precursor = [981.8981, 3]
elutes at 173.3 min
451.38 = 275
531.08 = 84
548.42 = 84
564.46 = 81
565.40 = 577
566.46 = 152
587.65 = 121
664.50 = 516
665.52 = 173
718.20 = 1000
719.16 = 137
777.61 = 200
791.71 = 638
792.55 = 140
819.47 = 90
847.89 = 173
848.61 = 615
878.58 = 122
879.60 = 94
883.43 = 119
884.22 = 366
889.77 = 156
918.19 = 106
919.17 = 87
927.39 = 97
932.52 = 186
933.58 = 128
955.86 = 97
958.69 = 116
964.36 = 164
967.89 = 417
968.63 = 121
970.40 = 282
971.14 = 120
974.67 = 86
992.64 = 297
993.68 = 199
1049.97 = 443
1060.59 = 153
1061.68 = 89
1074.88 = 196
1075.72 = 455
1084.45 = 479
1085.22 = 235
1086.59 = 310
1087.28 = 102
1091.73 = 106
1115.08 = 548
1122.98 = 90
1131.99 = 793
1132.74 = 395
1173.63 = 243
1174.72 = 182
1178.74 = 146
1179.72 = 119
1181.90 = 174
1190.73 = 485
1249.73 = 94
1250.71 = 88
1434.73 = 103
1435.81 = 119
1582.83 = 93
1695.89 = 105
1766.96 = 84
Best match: [TMTpro]-NGETLLGAINFFIASVNTLVNK[TMTpro]
Certainty: 99%
Monoisotopic mass: 2942.6726 Da | Precursor error: -0.1 ppm | Explained intensity: 55% | Cleavages seen: 15 of 21 | Source protein: Arfaptin-1 (ARFIP1, P53367) | Residues: 227-248 | Taxon: Homo sapiens | Precursor neutral mass: 2942.672 Da
Fragment matches:
y1	451.38
y2-NH3	548.42
y2	565.40
y2 iso1	566.46
y3	664.50
y3 iso1	665.52
b11^2+	718.20
y4	777.61
b12^2+	791.71
b5	819.47
b13^2+	847.89
y5	878.58
b14^2+	883.43
b15-H2O^2+	918.19
b15^2+	927.39
b6	932.52
b6 iso1	933.58
b16-H2O^2+	967.89
y6-H2O	974.67
y6	992.64
y6 iso1	993.68
b8	1060.59
b8 iso1	1061.68
b18^2+	1084.45
y7	1091.73
b19-H2O^2+	1131.99
b9	1173.63
b9 iso1	1174.72
y8	1178.74
y8 iso1	1179.72
y9	1249.73
y9 iso1	1250.71
b11	1434.73

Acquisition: Source species: Homo sapiens. Recorded for this sample: strain: HEK293T; material: cultured cells; extract: AHA-labelled newly synthesized proteins, streptavidin enrichment. Enzyme used for proteolysis: trypsin. Instrument: Orbitrap Fusion Lumos (fragmentation by CID). Fragment m/z values are accurate only to about 0.5.